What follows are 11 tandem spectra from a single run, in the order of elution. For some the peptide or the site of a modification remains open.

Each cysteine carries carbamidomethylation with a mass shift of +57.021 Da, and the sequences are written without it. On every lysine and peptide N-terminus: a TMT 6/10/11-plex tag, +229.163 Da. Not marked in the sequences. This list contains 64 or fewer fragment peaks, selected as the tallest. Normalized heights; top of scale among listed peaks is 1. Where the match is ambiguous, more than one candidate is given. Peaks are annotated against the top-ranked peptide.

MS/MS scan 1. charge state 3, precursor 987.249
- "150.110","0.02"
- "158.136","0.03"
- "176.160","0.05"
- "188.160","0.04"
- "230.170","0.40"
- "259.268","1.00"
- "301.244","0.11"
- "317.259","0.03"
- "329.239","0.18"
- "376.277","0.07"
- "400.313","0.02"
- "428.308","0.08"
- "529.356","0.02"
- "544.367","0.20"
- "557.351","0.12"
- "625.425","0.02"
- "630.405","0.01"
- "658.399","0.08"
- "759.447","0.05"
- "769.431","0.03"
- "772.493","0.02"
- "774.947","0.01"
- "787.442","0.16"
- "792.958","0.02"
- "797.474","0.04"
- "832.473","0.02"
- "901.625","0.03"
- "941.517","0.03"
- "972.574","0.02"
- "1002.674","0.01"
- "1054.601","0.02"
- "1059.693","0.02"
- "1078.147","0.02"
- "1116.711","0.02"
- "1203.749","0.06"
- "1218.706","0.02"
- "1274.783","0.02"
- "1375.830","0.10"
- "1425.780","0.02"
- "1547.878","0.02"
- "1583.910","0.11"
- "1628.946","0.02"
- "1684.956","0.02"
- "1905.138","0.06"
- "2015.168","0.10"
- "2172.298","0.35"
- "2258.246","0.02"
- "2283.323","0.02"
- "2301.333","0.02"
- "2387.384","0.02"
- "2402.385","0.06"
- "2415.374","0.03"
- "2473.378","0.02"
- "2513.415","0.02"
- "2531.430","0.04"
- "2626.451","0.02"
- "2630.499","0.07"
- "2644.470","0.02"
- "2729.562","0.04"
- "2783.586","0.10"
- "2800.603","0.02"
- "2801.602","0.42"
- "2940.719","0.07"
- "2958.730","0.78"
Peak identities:
376.28: y1 +K
544.37: y3 +PA
901.63: y4 +K
1002.67: y5 +T
1059.69: y6 +G
1116.71: y7 +G
1203.75: y8 +S
1274.78: y9 +A
1375.83: y10 +T
1547.88: y12 +GD
1905.14: y13 +K
2172.30: y16 +PGI
2301.33: y17 +E
2402.39: y18 +T
2531.43: y19 +E
2630.50: y20 +V
329.24: b1 +V
428.31: b2 +V
557.35: b3 +E
658.40: b4 +T
787.44: b5 +E
941.52: b7 +PG
1054.60: b8 +I
1583.91: b11 +KGD
1684.96: b12 +T
2415.37: b18
1078.15: y16-NH3 2+
2283.32: y17-H2O
2513.42: y19-H2O
769.43: b5-H2O
301.24: a1
400.31: a2
529.36: a3
630.41: a4
759.45: a5
2387.38: a18
2958.73: parent
625.43: internal PGIK
797.47: internal PGIKGD
230.17: cleaved tag
Proposed peptide: VVETEPGIKGDTASGGTKPAK with an M+1 precursor
Estimated confidence: 99%
Monoisotopic mass: 2957.7209 Da
Share of listed intensity explained: 62%
Cleavages seen: 17 of 20
Protein match: Elongation factor P (efp, P49778)
Position in protein: 133-153
Order not shown by the fragments: P6-G7, G10-D11, P19-A20

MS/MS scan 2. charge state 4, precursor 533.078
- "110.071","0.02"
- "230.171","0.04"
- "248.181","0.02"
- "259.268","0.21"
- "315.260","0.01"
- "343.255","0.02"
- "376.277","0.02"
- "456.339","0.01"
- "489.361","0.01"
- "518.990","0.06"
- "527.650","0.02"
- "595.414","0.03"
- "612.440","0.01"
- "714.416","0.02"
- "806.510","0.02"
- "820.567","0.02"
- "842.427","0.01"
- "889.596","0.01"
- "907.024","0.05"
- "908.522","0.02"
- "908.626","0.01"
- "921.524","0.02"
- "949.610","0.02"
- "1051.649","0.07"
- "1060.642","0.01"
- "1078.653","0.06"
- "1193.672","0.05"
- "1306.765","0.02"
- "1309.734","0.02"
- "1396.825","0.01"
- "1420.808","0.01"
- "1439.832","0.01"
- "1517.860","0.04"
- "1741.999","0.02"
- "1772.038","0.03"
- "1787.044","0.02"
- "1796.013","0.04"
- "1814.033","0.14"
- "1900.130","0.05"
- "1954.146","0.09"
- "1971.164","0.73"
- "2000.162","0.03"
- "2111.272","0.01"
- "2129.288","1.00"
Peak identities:
376.28: y1 +K
820.57: y3 +SK
949.61: y4 +E
1078.65: y5 +E
1193.67: y6 +D
1306.77: y7 +I
1420.81: y8 +N
1517.86: y9 +P
1787.04: y11 +IR
343.26: b1 +I
456.34: b2 +I
612.44: b3 +R
1051.65: b7
1309.73: b9 +EE
1060.64: y5-H2O
595.41: b3-NH3
806.51: b5-NH3
315.26: a1
2129.29: parent
230.17: cleaved tag
Proposed peptide: IIRPNIDEESKK
Estimated confidence: 90%
Monoisotopic mass: 2128.2824 Da
Share of listed intensity explained: 48%
Cleavages seen: 10 of 11
Protein match: Small ribosomal subunit protein bS6 (rpsF, P21468)
Position in protein: 9-20
Order not shown by the fragments: S10-K11

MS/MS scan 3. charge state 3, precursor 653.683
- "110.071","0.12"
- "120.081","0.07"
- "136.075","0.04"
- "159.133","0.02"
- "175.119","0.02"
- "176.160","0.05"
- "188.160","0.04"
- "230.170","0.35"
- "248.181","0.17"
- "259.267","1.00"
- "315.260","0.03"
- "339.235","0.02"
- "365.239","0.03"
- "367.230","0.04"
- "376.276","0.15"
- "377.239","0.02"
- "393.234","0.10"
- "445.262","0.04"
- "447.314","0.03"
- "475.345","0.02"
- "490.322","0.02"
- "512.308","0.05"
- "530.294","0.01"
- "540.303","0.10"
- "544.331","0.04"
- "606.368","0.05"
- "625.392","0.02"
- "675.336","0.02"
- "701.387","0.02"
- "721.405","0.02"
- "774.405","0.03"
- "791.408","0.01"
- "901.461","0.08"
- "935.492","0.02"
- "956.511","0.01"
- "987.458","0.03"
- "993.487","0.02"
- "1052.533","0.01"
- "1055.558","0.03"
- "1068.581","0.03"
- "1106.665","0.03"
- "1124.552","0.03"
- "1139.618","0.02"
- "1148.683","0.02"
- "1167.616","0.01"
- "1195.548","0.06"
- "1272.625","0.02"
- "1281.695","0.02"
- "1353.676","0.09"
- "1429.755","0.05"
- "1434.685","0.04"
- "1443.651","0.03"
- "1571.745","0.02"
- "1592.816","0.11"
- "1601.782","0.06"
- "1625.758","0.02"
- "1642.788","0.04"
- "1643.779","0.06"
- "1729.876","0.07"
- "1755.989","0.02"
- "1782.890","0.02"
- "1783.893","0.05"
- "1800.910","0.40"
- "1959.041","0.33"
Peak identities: no assignments
Proposed peptide: unassigned

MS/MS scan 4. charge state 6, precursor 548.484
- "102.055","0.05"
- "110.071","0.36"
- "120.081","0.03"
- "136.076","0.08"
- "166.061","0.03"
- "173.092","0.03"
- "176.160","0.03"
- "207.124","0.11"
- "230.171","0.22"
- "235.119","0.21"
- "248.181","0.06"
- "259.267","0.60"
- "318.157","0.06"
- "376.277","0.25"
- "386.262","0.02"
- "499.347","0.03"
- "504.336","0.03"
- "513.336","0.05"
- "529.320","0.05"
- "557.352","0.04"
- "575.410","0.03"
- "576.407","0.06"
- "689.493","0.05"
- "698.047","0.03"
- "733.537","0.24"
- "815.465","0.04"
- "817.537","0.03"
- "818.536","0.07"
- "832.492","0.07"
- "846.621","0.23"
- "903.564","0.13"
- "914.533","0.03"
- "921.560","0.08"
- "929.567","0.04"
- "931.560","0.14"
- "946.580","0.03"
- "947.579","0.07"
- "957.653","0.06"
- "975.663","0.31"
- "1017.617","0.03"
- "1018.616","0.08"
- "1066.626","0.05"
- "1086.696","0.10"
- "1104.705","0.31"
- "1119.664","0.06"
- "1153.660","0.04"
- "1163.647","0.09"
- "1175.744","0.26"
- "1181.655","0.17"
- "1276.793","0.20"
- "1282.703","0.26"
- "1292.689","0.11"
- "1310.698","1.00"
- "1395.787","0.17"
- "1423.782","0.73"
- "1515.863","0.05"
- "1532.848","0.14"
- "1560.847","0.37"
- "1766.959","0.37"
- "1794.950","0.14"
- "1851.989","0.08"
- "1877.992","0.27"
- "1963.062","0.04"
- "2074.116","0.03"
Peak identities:
376.28: y1 +K
733.54: y2 +K
846.62: y3 +I
975.66: y4 +E
1104.71: y5 +E
1175.74: y6 +A
1276.79: y7 +T
832.49: b5
931.56: b6 +V
1181.66: b8 +YS
1310.70: b9 +E
1423.78: b10 +L
1560.85: b11 +H
1794.95: b13 +PH
957.65: y4-H2O
1086.70: y5-H2O
815.47: b5-NH3
914.53: b6-NH3
1163.65: b8-H2O
1292.69: b9-H2O
1877.99: b14-H2O
903.56: a6
1153.66: a8
1282.70: a9
1395.79: a10
1532.85: a11
1766.96: a13
173.09: internal TA
207.12: internal HP-CO
235.12: internal HP
102.06: immonium E
110.07: immonium H
120.08: immonium F
136.08: immonium Y
230.17: cleaved tag
Proposed peptide: IREFGVYSELHPHTLTAEEIKK with an M+1 precursor
Estimated confidence: 99%
Monoisotopic mass: 3283.8537 Da
Share of listed intensity explained: 79%
Cleavages seen: 14 of 21
Protein match: GMP synthase [glutamine-hydrolyzing] (guaA, P29727)
Position in protein: 26-47
Order not shown by the fragments: I1-G5, Y7-S8, P12-H13, T14-L15

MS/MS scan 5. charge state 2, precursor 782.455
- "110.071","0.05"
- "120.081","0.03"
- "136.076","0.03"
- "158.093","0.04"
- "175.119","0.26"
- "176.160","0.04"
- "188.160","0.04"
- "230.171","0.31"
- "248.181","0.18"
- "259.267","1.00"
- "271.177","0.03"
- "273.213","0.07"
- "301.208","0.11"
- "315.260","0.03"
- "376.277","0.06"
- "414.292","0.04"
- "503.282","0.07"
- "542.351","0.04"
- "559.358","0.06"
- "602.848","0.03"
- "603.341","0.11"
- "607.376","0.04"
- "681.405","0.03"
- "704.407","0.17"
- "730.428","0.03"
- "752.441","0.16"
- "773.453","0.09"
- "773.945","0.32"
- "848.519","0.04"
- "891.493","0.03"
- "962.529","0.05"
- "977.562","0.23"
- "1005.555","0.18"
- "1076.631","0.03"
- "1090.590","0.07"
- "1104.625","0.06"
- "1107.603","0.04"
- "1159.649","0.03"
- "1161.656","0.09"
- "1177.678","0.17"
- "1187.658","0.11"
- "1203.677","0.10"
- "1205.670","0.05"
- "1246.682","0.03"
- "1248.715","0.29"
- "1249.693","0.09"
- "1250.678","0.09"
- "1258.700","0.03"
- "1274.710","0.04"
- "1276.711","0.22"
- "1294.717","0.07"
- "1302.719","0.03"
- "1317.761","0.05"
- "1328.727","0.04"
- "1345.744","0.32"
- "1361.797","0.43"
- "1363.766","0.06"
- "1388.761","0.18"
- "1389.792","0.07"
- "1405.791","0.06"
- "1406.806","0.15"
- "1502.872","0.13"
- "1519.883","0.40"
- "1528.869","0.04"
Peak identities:
175.12: y1 +R
559.36: y5
301.21: b1 +A
414.29: b2 +L
542.35: b3 +Q
1005.56: b8
1104.63: b9 +V
1205.67: b10 +T
1276.71: b11 +A
1389.79: b12 +I
158.09: y1-NH3
271.18: y2-NH3
1246.68: y12-NH3
1187.66: b10-H2O
1258.70: b11-H2O
273.21: a1
977.56: a8
1076.63: a9
1177.68: a10
1248.72: a11
1361.80: a12
773.45: parent-H2O 2+
773.95: parent-NH3 2+
230.17: cleaved tag
Proposed peptide: ALQAAGLEVTAIR and a sodium ion in place of a proton (+21.982 Da), position not fixed by the fragments
Estimated confidence: 90%
Protein match: Small ribosomal subunit protein uS11 (rpsK, P04969)
Position in protein: 101-113

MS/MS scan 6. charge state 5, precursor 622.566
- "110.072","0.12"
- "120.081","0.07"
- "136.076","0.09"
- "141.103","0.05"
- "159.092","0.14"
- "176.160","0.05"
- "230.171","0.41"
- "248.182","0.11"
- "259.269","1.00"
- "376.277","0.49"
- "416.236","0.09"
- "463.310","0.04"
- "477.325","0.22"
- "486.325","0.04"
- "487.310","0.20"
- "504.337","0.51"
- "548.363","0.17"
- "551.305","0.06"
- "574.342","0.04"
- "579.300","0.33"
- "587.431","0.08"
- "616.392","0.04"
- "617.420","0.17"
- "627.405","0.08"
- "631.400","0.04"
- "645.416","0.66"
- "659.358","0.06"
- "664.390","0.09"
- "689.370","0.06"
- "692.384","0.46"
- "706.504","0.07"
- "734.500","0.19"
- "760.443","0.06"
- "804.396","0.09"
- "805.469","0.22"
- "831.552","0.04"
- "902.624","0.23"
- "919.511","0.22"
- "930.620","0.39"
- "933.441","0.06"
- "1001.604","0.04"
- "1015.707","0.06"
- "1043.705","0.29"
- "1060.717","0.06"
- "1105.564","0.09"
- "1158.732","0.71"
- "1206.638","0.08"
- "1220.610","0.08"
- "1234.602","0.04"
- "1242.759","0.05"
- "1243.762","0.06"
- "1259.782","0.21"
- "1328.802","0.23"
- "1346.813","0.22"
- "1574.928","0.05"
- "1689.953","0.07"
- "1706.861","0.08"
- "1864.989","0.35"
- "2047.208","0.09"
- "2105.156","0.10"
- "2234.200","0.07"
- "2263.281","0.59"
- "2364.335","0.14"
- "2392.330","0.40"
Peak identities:
376.28: y1 +K
504.34: y2 +Q
617.42: y3 +I
587.43: b1 +K
734.50: b2 +F
831.55: b3 +P
930.62: b4 +V
1043.71: b5 +L
1158.73: b6 +N[+0.9840]
1259.78: b7 +T
1346.81: b8 +S
1574.93: b10 +ID
1689.95: b11 +D
2047.21: b12 +K
2263.28: b14 +TD
2392.33: b15 +E
486.33: y2-H2O
487.31: y2-NH3
1242.76: b7-NH3
1328.80: b8-H2O
706.50: a2
902.62: a4
1015.71: a5
2364.34: a15
574.34: internal DKT
689.37: internal DDKT
120.08: immonium F
230.17: cleaved tag
1243.76: b7-NH3 13C
Proposed peptide: KFPVLN[+0.9840]TSIDDKTDEVIQK with an M+1 precursor
Estimated confidence: 90%
Monoisotopic mass: 3106.7937 Da
Share of listed intensity explained: 53%
Cleavages seen: 16 of 18
Protein match: Dihydrolipoyllysine-residue acetyltransferase component of pyruvate dehydrogenase complex (pdhC, P21883)
Position in protein: 283-301
Order not shown by the fragments: I9-D10, T13-D14

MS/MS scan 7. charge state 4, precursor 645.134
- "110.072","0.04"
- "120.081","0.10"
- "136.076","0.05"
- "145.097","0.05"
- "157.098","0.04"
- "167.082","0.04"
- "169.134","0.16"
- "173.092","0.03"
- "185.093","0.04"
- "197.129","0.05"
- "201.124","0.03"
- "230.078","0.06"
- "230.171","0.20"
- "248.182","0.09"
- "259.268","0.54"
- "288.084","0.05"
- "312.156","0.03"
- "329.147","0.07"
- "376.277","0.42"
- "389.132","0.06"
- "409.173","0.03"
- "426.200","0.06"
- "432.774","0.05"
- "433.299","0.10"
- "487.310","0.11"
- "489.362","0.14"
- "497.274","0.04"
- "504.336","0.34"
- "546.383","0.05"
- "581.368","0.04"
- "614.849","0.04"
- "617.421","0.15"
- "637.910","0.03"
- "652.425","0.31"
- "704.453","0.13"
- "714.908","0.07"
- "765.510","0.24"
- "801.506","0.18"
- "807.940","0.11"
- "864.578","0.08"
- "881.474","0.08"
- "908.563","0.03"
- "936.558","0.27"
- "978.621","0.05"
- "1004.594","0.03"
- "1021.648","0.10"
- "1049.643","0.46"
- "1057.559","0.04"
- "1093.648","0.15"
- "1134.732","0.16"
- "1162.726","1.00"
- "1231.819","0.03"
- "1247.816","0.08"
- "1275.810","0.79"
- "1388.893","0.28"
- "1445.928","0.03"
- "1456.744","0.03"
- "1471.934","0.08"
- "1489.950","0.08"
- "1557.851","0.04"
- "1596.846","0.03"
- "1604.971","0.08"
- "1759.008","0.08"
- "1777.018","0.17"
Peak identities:
376.28: y1 +K
504.34: y2 +Q
617.42: y3 +L
704.45: y4 +S
801.51: y5 +P
936.56: b4
1049.64: b5 +L
1162.73: b6 +L
1275.81: b7 +L
1388.89: b8 +L
1489.95: b9 +T
1604.97: b10 +N[+0.9840]
1777.02: b12 +GD
487.31: y2-NH3
1471.93: b9-H2O
1759.01: b12-H2O
908.56: a4
1021.65: a5
1134.73: a6
1247.82: a7
157.10: internal PS-CO
167.08: internal PS-H2O
185.09: internal PS
201.12: internal SL
288.08: internal N[+0.9840]GD
389.13: internal TN[+0.9840]GD
136.08: immonium Y
230.17: cleaved tag
Proposed peptide: GKYELLLLTN[+0.9840]GDPSLQK
Estimated confidence: 98%
Monoisotopic mass: 2576.5034 Da
Share of listed intensity explained: 64%
Cleavages seen: 12 of 16
Protein match: Phosphoserine phosphatase (serB, P94512)
Position in protein: 145-161
Order not shown by the fragments: G1-E4, G11-D12

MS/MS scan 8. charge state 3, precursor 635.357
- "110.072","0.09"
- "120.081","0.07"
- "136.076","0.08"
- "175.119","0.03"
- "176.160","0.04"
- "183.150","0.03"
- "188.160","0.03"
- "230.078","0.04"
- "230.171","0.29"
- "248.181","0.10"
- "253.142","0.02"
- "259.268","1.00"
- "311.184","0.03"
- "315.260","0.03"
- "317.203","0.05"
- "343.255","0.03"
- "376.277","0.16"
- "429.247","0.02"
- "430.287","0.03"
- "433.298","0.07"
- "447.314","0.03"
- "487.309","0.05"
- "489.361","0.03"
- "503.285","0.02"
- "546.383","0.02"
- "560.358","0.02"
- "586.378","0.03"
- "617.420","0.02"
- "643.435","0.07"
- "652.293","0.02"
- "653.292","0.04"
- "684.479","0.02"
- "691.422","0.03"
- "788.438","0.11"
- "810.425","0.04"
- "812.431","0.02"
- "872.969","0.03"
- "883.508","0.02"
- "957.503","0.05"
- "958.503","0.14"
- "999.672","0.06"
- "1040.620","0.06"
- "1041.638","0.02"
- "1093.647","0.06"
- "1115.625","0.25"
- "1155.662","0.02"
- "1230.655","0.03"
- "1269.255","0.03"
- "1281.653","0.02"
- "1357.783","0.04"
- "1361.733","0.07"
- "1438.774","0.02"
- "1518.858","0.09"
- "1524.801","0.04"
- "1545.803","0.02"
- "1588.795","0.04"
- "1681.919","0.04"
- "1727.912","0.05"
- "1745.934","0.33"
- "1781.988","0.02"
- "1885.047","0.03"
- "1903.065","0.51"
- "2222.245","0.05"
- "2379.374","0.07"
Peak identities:
376.28: y1 +K
489.36: y2 +L
617.42: y3 +Q
883.51: y5 +LE[+23.9581]
317.20: b1 +S
430.29: b2 +I
487.31: b3 +G
586.38: b4 +V
120.08: immonium F
230.17: cleaved tag
Proposed peptide: SIGVSNFSLEQLK with an aluminium ion in place of three protons (+23.958 Da) (unlocalised)
Estimated confidence: 40%

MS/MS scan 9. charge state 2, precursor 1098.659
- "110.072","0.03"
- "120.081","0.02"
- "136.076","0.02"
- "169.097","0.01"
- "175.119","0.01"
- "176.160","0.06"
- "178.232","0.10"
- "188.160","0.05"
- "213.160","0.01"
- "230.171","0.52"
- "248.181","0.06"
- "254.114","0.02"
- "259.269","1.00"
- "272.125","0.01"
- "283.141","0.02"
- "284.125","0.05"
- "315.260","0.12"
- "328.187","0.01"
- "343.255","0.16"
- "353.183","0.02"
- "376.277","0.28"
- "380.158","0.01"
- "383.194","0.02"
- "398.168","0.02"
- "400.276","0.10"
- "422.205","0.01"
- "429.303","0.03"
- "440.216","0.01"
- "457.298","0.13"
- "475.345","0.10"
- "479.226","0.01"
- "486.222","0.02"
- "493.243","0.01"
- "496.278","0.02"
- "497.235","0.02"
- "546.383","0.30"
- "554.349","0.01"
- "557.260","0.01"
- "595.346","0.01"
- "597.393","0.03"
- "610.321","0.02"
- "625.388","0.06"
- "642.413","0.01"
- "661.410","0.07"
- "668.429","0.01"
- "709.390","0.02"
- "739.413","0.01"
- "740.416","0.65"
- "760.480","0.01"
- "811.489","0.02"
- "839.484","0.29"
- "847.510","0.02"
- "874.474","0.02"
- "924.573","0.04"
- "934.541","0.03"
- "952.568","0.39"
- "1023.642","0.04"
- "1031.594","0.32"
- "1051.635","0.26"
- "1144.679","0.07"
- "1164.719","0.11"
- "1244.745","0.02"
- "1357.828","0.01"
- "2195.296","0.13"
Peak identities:
376.28: y1 +K
475.35: y2 +V
546.38: y3 +A
661.41: y4 +D
760.48: y5 +V
847.51: y6 +S
934.54: y7 +S
1031.59: y8 +P
1144.68: y9 +I
343.26: b1 +I
400.28: b2 +G
457.30: b3 +G
554.35: b4 +P
625.39: b5 +A
740.42: b6 +D
839.48: b7 +V
952.57: b8 +L
1051.64: b9 +V
1164.72: b10 +I
315.26: a1
429.30: a3
597.39: a5
811.49: a7
924.57: a8
1023.64: a9
2195.30: parent
169.10: internal PA
213.16: internal VL
254.11: internal PSS-H2O
272.13: internal PSS
283.14: internal GGPA
284.13: internal PAD
328.19: internal DVL
383.19: internal PADV
486.22: internal PSSVD
496.28: internal PADVL
557.26: internal PSSVDA
595.35: internal PADVLV
230.17: cleaved tag
Proposed peptide: IGGPADVLVIPSSVDAVK with an M+1 precursor
Estimated confidence: 99%
Monoisotopic mass: 2194.2979 Da
Share of listed intensity explained: 74%
Cleavages seen: 17 of 17
Protein match: UDP-N-acetylenolpyruvoylglucosamine reductase (murB, P18579)
Position in protein: 30-47
Order not shown by the fragments: none

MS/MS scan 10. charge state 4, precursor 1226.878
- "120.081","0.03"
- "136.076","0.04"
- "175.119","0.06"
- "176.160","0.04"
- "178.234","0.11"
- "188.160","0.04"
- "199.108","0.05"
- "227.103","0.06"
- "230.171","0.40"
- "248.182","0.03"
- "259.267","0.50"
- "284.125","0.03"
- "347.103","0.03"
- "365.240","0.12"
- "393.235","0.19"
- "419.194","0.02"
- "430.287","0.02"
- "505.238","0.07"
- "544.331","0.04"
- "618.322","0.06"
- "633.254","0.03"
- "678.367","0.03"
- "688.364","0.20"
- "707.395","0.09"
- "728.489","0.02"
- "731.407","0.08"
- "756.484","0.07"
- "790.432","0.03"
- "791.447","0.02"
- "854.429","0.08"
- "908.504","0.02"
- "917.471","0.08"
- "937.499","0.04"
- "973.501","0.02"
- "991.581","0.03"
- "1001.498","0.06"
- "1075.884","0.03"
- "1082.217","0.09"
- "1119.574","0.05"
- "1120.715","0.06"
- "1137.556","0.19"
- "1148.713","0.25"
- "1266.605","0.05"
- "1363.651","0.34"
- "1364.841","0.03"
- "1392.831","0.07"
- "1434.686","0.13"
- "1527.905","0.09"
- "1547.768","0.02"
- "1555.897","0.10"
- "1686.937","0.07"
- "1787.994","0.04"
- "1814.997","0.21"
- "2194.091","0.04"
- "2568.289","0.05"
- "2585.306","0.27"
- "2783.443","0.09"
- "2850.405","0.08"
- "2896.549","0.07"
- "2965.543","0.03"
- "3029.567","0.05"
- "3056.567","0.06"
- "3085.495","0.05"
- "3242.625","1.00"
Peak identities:
175.12: y1 +R
505.24: y5
618.32: y6 +I
731.41: y7 +I
917.47: y9 +GE
1137.56: y11 +GY
1266.61: y12 +E
1363.65: y13 +P
1434.69: y14 +A
1547.77: y15 +I
393.24: b1 +Y
678.37: b4 +PTS
791.45: b5 +L
1148.71: b6 +K
1392.83: b8 +PF
1555.90: b9 +Y
1686.94: b10 +M
1815.00: b11 +Q
2585.31: b18
2783.44: b20 +VV
2896.55: b21 +L
3056.57: b22 +C
3242.63: b24 +AD
2568.29: b18-NH3
365.24: a1
1120.72: a6
1364.84: a8
1527.91: a9
199.11: internal PT
227.10: internal PE
284.13: internal PEG
347.10: internal CAD
633.25: internal PEGYGE
756.48: internal PTSLK
120.08: immonium F
136.08: immonium Y
230.17: cleaved tag
Proposed peptide: YPTSLKPFYMQPASDREDVVLCADLIAPEGYGEIIGGSER with an M+2 precursor
Estimated confidence: 99%
Monoisotopic mass: 4901.4662 Da
Share of listed intensity explained: 71%
Cleavages seen: 23 of 39
Protein match: Asparagine--tRNA ligase (asnS, P39772)
Position in protein: 321-360
Order not shown by the fragments: P2-S4, P7-F8, P12-D18, A23-D24, G30-Y31, G32-E33, G36-E39

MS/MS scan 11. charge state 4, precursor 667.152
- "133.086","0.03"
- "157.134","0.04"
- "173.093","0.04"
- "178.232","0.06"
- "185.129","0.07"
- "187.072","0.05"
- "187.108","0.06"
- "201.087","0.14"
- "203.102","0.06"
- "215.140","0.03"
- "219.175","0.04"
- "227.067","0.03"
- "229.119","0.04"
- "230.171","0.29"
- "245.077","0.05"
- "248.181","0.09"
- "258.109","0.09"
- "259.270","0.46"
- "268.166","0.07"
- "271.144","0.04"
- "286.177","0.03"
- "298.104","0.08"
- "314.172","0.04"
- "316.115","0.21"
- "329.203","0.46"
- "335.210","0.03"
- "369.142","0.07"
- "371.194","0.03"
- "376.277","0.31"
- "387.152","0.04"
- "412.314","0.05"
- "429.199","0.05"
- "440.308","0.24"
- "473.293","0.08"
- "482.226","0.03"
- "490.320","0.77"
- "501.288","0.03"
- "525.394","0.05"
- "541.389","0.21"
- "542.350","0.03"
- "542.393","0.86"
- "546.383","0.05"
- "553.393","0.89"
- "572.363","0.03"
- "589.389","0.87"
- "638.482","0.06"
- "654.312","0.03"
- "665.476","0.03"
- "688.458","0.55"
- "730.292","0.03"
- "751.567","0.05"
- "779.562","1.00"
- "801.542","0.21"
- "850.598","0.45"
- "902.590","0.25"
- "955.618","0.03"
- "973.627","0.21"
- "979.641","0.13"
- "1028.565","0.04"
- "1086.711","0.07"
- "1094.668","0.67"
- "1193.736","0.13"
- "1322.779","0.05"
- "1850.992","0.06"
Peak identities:
376.28: y1 +K
490.32: y2 +N
589.39: y3 +V
688.46: y4 +V
801.54: y5 +L
902.59: y6 +T
973.63: y7 +A
1086.71: y8 +L
440.31: b2 +PL
553.39: b3 +L
779.56: b5 +LI
850.60: b6 +A
979.64: b7 +E
1094.67: b8 +D
1193.74: b9 +V
1322.78: b10 +E
473.29: y2-NH3
572.36: y3-NH3
955.62: y7-H2O
412.31: a2
525.39: a3
751.57: a5
157.13: internal IA-CO
173.09: internal AT
185.13: internal IA
187.07: internal EG
201.09: internal AE
215.14: internal TL
227.07: internal ED-H2O
229.12: internal VE
245.08: internal ED
258.11: internal GEA
268.17: internal LAT-H2O
286.18: internal LAT
298.10: internal AED-H2O
314.17: internal IAE
316.12: internal AED
371.19: internal GEAL
387.15: internal EGEA
429.20: internal IAED
230.17: cleaved tag
Proposed peptide: PLLLIAEDVEGEALATLVVNK
Estimated confidence: 80%
Competing matches: PLLIIAEDVEGEALATLVVNK, probability 20%
The sequence fits with Ile and with Leu.

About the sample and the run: Taxonomy: Bacillus subtilis PY79. Recorded for this sample: strain: PY79; material: mature spores; extract: high pH reversed-phase peptide fraction; fraction: 5. The digesting enzyme was trypsin. Instrument = Orbitrap Fusion.